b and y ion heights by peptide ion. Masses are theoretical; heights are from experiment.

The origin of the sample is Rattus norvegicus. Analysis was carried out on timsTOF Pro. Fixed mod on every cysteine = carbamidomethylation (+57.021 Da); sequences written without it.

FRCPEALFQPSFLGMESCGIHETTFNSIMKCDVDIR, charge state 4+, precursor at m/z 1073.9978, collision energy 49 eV
288.203   0.79 (y2)
502.298   0.58 (y4)
518.749   0.92 (y8(2+))
575.279   0.85 (b9(2+))
575.291   0.41 (y9(2+))
617.325   0.35 (y5)
623.805   0.55 (b10(2+))
667.322   0.31 (b11(2+))
675.829   0.48 (y11(2+))
690.303   0.34 (b5)
761.340   0.25 (b6)
777.356   0.24 (y6)
797.398   0.58 (b13(2+))
825.909   1.00 (b14(2+))
850.411   0.43 (y14(2+))
874.424   0.48 (b7)
914.932   0.56 (y15(2+))
1021.492   0.47 (b8)
1036.491   0.36 (y8)
1068.514   0.45 (y18(2+))
1079.481   0.36 (b18(2+))
1149.551   0.35 (b9)
1149.575   0.32 (y9)
1164.534   0.43 (b20(2+))
1192.046   0.07 (y20(2+))
1233.064   0.31 (b21(2+))
1256.567   0.41 (y21(2+))
1350.598   0.09 (y23(2+))
1350.650   0.35 (y11)
1472.167   0.35 (b25(2+))
1480.674   0.15 (y25(2+))
1480.704   0.17 (b12)
1572.717   0.24 (y27(2+))

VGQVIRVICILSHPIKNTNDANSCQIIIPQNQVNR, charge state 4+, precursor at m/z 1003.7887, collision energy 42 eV
428.225   0.79 (y7(2+))
484.767   0.68 (y8(2+))
630.332   0.41 (y5)
738.429   0.62 (b13(2+))
758.390   0.52 (y6)
843.498   0.41 (b15(2+))
855.443   0.71 (y7)
935.465   1.00 (y16(2+))
968.527   0.31 (y8)
1081.611   0.49 (y9)
1194.695   0.49 (y10)
1265.682   0.61 (b23(2+))
1269.148   0.16 (y22(2+))
1322.754   0.12 (y11)

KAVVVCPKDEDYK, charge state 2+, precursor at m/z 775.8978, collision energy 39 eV
299.208   0.61 (b3)
310.176   0.87 (y2)
398.276   1.00 (b4)
425.203   0.93 (y3)
497.345   0.42 (b5)
657.375   0.37 (b6)
669.273   0.20 (y5)
894.420   0.61 (y7)
997.550   0.64 (b9)
1054.451   0.42 (y8)
1153.519   0.73 (y9)
1241.620   0.12 (b11)
1252.588   0.34 (y10)
1351.656   0.22 (y11)
1422.693   0.52 (y12)

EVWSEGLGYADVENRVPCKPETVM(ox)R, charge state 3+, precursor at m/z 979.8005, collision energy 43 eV
522.270   0.28 (y4)
631.272   1.00 (b5)
801.378   0.78 (b7)
858.399   0.99 (b8)
1021.463   0.46 (b9)
1069.012   0.94 (y18(2+))
1092.500   0.59 (b10)
1154.065   0.26 (y20(2+))
1218.586   0.87 (y21(2+))
1355.142   0.45 (y23(2+))

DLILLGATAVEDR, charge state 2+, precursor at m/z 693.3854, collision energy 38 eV
229.118   0.42 (b2)
342.202   0.67 (b3)
419.188   0.44 (y3)
455.286   0.24 (b4)
518.257   0.20 (y4)
568.370   0.08 (b5)
589.294   0.36 (y5)
625.392   0.08 (b6)
690.342   0.47 (y6)
696.429   0.17 (b7)
761.379   0.10 (y7)
797.477   0.07 (b8)
818.400   1.00 (y8)
931.484   0.38 (y9)
1044.568   0.29 (y10)
1157.652   0.16 (y11)

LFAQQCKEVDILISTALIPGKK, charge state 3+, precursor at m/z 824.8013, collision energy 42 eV
261.160   0.41 (b2)
328.229   0.22 (y6(2+))
414.271   0.15 (y8(2+))
429.282   1.00 (y4)
457.787   0.20 (y9(2+))
460.255   0.28 (b4)
503.245   0.24 (b8(2+))
542.366   0.30 (y5)
552.779   0.26 (b9(2+))
570.871   0.40 (y11(2+))
588.314   0.29 (b5)
610.292   0.49 (b10(2+))
655.450   0.36 (y6)
666.834   0.28 (b11(2+))
723.377   0.28 (b12(2+))
726.487   0.38 (y7)
748.345   0.14 (b6)
779.919   0.30 (b13(2+))
823.435   0.55 (b14(2+))
827.535   0.51 (y8)
876.440   0.26 (b7)
914.567   0.53 (y9)
1005.482   0.28 (b8)
1007.074   0.31 (y18(2+))
1027.651   0.26 (y10)
1071.104   0.28 (y19(2+))
1106.622   0.35 (y20(2+))
1140.735   0.25 (y11)
1219.578   0.19 (b10)
1332.662   0.14 (b11)
1467.915   0.04 (y14)

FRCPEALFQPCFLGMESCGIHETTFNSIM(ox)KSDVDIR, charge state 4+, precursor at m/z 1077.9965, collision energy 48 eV
288.203   0.59 (y2)
464.207   0.69 (b3)
575.279   1.00 (b9(2+))
690.303   0.69 (b5)
761.340   0.80 (b6)
777.355   0.25 (b12(2+))
874.424   0.60 (b7)
1021.492   0.60 (b8)
1149.551   0.56 (b9)
1201.033   0.69 (b20(2+))
1378.638   0.08 (y24(2+))

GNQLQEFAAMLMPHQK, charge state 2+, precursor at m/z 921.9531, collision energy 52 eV
275.171   0.18 (y2)
300.130   0.23 (b3)
412.230   0.28 (y3)
413.214   0.17 (b4)
509.283   1.00 (y4)
541.273   0.20 (b5)
640.324   0.40 (y5)
670.315   0.12 (b6)
753.408   0.16 (y6)
817.384   0.14 (b7)
884.448   0.13 (y7)
888.421   0.12 (b8)
955.485   0.14 (y8)
1026.522   0.08 (y9)
1090.499   0.06 (b10)
1173.591   0.11 (y10)
1302.633   0.09 (y11)
1430.692   0.10 (y12)
1431.676   0.09 (b13)

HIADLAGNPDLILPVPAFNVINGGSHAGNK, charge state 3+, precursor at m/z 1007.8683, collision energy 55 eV
318.177   0.52 (y3)
445.230   1.00 (b9(2+))
526.273   0.24 (y5)
550.298   0.29 (b5)
559.285   0.57 (b11(2+))
613.305   0.26 (y6)
615.828   0.76 (b12(2+))
621.336   0.26 (b6)
657.831   0.50 (y13(2+))
670.327   0.39 (y7)
672.370   0.46 (b13(2+))
678.357   0.22 (b7)
693.350   0.49 (y14(2+))
727.348   0.39 (y8)
741.876   0.86 (y15(2+))
792.400   0.46 (b8)
841.391   0.42 (y9)
896.479   0.48 (y18(2+))
954.475   0.30 (y10)
1004.480   0.25 (b10)
1053.544   0.13 (y11)
1117.564   0.51 (b11)
1167.587   0.54 (y12)
1230.648   0.23 (b12)
1314.655   0.16 (y13)
1343.732   0.31 (b13)
1386.227   0.41 (y28(2+))
1482.745   0.25 (y15)

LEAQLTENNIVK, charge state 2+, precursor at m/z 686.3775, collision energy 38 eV
243.134   0.65 (b2)
314.171   0.62 (b3)
359.265   0.52 (y3)
442.230   0.66 (b4)
473.308   0.27 (y4)
555.314   0.14 (b5)
587.351   0.61 (y5)
656.361   0.84 (b6)
716.394   0.49 (y6)
817.441   0.95 (y7)
899.447   0.42 (b8)
930.525   0.74 (y8)
1013.490   0.53 (b9)
1058.584   0.29 (y9)
1126.574   0.46 (b10)
1129.621   0.48 (y10)
1258.664   1.00 (y11)